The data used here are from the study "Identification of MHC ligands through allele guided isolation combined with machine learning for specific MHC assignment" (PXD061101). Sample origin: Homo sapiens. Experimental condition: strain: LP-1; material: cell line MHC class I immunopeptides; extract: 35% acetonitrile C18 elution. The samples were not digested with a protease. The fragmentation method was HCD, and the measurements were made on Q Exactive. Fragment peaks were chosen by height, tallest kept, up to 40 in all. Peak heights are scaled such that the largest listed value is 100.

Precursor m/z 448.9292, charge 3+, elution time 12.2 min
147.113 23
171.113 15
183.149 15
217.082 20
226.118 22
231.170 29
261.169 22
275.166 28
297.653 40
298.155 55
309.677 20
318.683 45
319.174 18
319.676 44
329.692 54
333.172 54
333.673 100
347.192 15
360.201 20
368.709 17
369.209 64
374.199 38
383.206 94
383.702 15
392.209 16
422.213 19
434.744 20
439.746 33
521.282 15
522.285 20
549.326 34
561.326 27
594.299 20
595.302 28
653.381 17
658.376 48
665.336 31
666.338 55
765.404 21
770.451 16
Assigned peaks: 147.113 (y1 +K), 347.192 (y3 +AE), 561.326 (y5 +LT), 658.376 (y6 +P), 329.692 (y6 2+)
Hits:
1) KLKETSPLTAEK	fairly high
Formula: C59H105N15O20
Monoisotopic mass: 1343.7660 Da
Mass error: -0.2 ppm
Matched intensity: 13%
Cleavages seen: 4 of 11
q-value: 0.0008